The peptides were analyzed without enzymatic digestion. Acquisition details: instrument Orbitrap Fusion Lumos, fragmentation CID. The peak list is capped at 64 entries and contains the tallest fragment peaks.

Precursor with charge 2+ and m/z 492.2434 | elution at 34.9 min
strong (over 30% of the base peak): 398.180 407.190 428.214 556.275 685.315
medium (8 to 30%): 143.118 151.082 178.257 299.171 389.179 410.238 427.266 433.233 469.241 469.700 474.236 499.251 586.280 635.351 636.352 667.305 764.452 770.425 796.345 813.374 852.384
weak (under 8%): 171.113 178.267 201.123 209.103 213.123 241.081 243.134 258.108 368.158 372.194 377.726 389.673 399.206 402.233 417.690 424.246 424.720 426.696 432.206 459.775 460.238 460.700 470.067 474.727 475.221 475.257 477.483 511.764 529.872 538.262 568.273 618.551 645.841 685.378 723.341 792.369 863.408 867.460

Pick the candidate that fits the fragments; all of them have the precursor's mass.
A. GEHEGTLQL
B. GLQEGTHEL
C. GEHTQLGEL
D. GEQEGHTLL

GLQEGTHEL, candidate B. Looking at matched b and y ions, we get 3 for A, 12 for B, 4 for C and 3 for D.

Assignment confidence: 99%
Fragment assignments:
* 143.118 = a2
* 171.113 = b2
* 243.134 = y2-H2O
* 258.108 = internal QE
* 299.171 = b3
* 368.158 = internal THE
* 398.180 = y7-H2O^2+
* 407.190 = y7^2+
* 417.690 = b8-H2O^2+
* 426.696 = b8^2+
* 428.214 = b4
* 499.251 = y4
* 538.262 = y5-H2O
* 556.275 = y5
* 568.273 = b6-H2O
* 586.280 = b6
* 667.305 = y6-H2O
* 685.315 = y6
* 723.341 = b7
* 796.345 = y7-NH3
* 813.374 = y7
* 852.384 = b8